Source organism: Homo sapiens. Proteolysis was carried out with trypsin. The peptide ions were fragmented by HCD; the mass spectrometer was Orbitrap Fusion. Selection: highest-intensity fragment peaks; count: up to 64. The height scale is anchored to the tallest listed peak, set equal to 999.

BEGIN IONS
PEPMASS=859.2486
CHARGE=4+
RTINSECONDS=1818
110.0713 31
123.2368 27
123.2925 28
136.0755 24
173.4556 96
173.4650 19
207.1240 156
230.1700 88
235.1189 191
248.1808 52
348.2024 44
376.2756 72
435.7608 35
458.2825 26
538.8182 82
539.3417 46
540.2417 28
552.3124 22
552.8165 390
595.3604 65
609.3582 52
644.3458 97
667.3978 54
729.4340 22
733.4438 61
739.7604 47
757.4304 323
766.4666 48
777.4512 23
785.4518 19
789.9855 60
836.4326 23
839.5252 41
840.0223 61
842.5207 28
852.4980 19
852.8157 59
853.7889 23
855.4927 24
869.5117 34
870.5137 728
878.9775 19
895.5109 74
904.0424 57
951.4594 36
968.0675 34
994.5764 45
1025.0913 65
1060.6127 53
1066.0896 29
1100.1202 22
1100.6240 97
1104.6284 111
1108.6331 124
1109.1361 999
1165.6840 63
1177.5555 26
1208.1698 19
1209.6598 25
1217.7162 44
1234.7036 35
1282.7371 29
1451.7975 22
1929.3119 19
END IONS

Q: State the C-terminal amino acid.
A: Lysine, K.

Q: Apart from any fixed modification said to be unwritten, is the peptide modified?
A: Yes, it is modified: a TMT 6/10/11-plex tag on the N-terminus, a TMT 6/10/11-plex tag on K18 and a TMT 6/10/11-plex tag on K24.

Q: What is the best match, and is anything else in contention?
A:
1. (tmt)-LDGEIIPHIPANQEVLNK(tmt)VEVQYK(tmt), probability 0.99

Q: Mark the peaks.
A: y1+ at 376.2756, y2+ at 539.3417, y3+ at 667.3978, y4+ at 766.4666, y5+ at 895.5109, y6+ at 994.5764, y8++ at 733.4438, y9++ at 789.9855, y10++ at 839.5252, y11++ at 904.0424, y12++ at 968.0675, y13++ at 1025.0913, y14++ at 1060.6127, y15++ at 1109.1361, y15+++ at 739.7604, y16++ at 1165.6840, y16+++ at 777.4512, y18++ at 1282.7371, y18+++ at 855.4927, b2+ at 458.2825, b4+ at 644.3458, b5+ at 757.4304, b6+ at 870.5137, b8+ at 1104.6284, b8++ at 552.8165, b9+ at 1217.7162, b9++ at 609.3582, b14++ at 878.9775, y15-NH3++ at 1100.6240, b6-H2O+ at 852.4980, a5+ at 729.4340, a6+ at 842.5207, PH-CO internal at 207.1240, PH internal at 235.1189, IPH internal at 348.2024, PANQE internal at 540.2417, imm. H at 110.0713, imm. Y at 136.0755, tag ion at 230.1700, y10++ 13C at 840.0223

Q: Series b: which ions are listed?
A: b2, b4, b5, b6, b8, b9 and b14.

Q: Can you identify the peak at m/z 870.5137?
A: For m/z 870.5137, the assignment is b6+: the first 6 residues (LDGEII), charge 1+.

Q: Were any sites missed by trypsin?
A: Cleavage was missed after K18, for a total of 1.